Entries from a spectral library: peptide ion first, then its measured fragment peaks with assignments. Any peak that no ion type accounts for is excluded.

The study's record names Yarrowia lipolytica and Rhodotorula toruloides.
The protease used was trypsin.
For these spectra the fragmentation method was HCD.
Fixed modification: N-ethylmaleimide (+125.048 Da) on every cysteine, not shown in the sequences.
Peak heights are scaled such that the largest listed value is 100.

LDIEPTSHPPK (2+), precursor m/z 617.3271
110.070 11 H immonium
129.101 7 y1-H2O
147.112 8 y1
201.123 15 a2
215.139 7 int(IE-CO)
229.118 29 b2
243.134 17 int(IE)
244.165 7 y2
341.217 44 y3
342.202 14 b3
358.162 9 int(DIE)
382.208 27 y7++
437.725 8 y8-H2O++
471.245 8 b4
503.271 11 y9++
560.785 12 y10++
745.394 6 y7-H2O
763.409 100 y7
892.451 25 y8
893.441 8 b8
1005.534 10 y9
1120.554 9 y10
Reliability: confident

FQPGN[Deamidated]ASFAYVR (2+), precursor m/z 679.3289
120.080 34 F immonium
136.074 4 Y immonium
175.118 6 y1
259.107 12 b2-NH3
276.133 21 b2
341.144 6 int(PGN[Deamidated]A)
541.766 70 y10++
742.385 15 y6
813.426 14 y7
928.449 18 y8
985.470 21 y9
1082.523 100 y10
Reliability: confident

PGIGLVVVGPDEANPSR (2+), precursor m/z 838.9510
155.080 12 b2
175.118 4 y1
240.169 5 a3
268.165 11 b3
297.190 4 a4
325.186 22 b4
359.202 7 y3
369.247 5 int(GLVV)
410.275 23 a5
438.270 33 b5
509.345 18 a6
519.326 4 b6-H2O
537.339 37 b6
544.281 6 y5
608.411 8 a7
636.407 34 b7
673.326 13 y6
735.476 23 b8
792.497 5 b9
829.943 6 p-H2O++
885.407 30 y8
942.426 100 y9
1041.495 73 y10
1140.563 91 y11
1239.633 50 y12
1352.712 6 y13
1409.738 17 y14
Reliability: confident

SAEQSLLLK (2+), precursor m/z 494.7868
129.101 21 y1-H2O
130.085 16 y1-NH3
131.081 81 a2
147.112 36 y1
159.076 62 b2
260.197 26 y2
373.282 25 y3
573.398 41 y5
683.445 8 y6-H2O
684.424 15 y6-NH3
701.460 48 y6
812.488 18 y7-H2O
830.502 100 y7
Reliability: confident